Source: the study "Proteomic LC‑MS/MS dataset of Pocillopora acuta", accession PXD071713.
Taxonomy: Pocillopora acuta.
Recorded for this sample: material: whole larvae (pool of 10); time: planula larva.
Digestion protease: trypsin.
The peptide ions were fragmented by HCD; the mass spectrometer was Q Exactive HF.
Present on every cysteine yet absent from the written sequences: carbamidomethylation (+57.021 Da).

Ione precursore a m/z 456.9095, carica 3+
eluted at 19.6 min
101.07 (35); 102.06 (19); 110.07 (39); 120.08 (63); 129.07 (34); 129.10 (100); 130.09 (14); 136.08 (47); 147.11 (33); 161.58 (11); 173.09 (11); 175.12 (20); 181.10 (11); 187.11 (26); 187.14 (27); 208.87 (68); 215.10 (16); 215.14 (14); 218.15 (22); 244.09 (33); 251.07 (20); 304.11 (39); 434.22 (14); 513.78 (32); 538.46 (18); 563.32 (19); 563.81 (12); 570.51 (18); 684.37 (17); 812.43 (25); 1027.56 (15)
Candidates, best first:
- AGDVTIQHISEAK	0.99
Formula: C58H97N17O21
Calculated mass: 1367.7045 Da
Mass error: +1.6 ppm
Bonds covered: 8 of 12
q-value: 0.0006
Order not fixed by the main ion series: A1-G2, T5-I6, H8-I9, S10-E11
Interpreted peaks:
a2+	101.07
immonium E	102.06
immonium H	110.07
b2+	129.07
y1-H2O+	129.10
y1-NH3+	130.09
y1+	147.11
y2+	218.15
b3+	244.09
y4+	434.22
y9++	513.78
y10++	563.32
y6+	684.37
y7+	812.43